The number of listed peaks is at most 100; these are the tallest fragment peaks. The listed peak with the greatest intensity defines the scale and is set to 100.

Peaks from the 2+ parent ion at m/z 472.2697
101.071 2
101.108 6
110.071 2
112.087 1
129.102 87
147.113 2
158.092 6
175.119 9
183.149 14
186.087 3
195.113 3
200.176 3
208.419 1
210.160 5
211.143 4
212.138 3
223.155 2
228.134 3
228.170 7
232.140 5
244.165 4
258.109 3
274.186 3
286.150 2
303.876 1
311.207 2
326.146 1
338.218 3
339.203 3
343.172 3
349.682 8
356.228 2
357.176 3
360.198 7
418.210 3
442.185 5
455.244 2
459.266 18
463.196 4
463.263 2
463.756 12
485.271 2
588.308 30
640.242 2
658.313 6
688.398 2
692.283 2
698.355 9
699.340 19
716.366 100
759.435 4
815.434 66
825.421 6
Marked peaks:
175.119: y1
232.140: y2
360.198: y3
459.266: y4
588.308: y5
716.366: y6
815.434: y7
228.170: b2
356.228: b3
485.271: b4
158.092: y1-NH3
343.172: y3-NH3
698.355: y6-H2O
699.340: y6-NH3
349.682: y6-H2O++
210.160: b2-H2O
211.143: b2-NH3
338.218: b3-H2O
339.203: b3-NH3
101.108: a1
200.176: a2
463.263: parent-H2O++
463.756: parent-NH3++
186.087: int. QG
228.134: int. VQ
258.109: int. QE
357.176: int. VQE
101.071: immonium Q
112.087: immonium R-NH3
Potential peptides:
  KVQEVQGR	99%
Modified residues: none; Matched intensity: 68%; Protein: Titin (TTN, Q8WZ42); Location: 4051-4058; Protein's organism: Homo sapiens; Observed mass: 942.525 Da; Order not fixed by the main ion series: none

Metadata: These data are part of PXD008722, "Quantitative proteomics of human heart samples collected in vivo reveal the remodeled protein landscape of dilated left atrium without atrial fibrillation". Species sampled: Homo sapiens. Sample conditions: material: right atrium biopsy; clinical group: mitral valve regurgitation; fraction: 3. Protein digestion was performed with trypsin. Fragmentation was carried out by HCD, with Q Exactive as the instrument.